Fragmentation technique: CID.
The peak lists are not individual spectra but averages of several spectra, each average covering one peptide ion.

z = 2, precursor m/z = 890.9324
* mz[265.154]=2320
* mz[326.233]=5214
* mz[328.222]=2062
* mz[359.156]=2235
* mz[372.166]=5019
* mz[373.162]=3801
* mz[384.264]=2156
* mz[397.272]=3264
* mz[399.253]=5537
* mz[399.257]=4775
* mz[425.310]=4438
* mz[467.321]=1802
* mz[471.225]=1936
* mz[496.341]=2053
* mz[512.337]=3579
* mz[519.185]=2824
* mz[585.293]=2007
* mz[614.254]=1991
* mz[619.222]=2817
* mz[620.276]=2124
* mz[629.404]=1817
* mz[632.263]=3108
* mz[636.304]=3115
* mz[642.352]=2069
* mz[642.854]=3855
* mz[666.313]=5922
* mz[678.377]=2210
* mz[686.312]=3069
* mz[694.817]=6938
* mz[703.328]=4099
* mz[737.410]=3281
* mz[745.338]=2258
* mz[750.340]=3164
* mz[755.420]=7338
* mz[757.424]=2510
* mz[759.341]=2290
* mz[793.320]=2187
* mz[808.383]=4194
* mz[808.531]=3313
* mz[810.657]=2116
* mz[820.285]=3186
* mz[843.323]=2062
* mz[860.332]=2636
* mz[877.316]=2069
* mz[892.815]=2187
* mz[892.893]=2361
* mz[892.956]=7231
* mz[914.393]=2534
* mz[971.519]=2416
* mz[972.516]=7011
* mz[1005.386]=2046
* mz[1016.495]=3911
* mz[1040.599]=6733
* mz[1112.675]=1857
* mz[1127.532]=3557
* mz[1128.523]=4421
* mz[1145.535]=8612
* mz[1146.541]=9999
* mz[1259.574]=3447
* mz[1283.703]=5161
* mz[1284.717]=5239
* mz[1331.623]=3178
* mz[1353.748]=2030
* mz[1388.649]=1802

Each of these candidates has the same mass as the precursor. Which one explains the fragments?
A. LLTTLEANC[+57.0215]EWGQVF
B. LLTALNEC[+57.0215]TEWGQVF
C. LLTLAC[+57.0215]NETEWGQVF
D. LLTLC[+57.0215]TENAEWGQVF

B
b and y ions matched: 7 for A, 10 for B, 8 for C and 7 for D.

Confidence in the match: 99%
Peaks accounted for: 265.154 -> y2+ | 328.222 -> b3+ | 372.166 -> internal-WGQ | 399.257 -> b4+ | 471.225 -> internal-WGQV | 512.337 -> b5+ | 636.304 -> y5+ | 737.410 -> b7-H2O+ | 755.420 -> b7+ | 1016.495 -> b9+ | 1127.532 -> b10-H2O+ | 1128.523 -> b10-NH3+ | 1145.535 -> b10+ | 1146.541 -> b10+ iso1 | 1331.623 -> b11+ | 1388.649 -> b12+